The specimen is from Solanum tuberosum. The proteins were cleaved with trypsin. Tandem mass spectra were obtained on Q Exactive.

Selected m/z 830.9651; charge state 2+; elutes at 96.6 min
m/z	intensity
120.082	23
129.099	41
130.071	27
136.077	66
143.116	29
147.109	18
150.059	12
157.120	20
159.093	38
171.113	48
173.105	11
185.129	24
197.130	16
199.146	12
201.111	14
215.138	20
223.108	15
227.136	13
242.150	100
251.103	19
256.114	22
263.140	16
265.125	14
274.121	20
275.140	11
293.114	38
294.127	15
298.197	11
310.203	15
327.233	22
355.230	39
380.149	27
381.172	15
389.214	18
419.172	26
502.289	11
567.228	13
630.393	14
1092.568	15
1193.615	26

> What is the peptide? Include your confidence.
GIALLTAEFDKINQK
Certainty: very high
Runners-up: nothing close

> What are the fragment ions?
389.214 (y(3)); 630.393 (y(5)); 1092.568 (y(9)); 1193.615 (y(10)); 171.113 (b(2)); 242.150 (b(3)); 355.230 (b(4)); 143.116 (a(2)); 120.082 (imm. F)

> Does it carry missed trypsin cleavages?
1 altogether: after K11.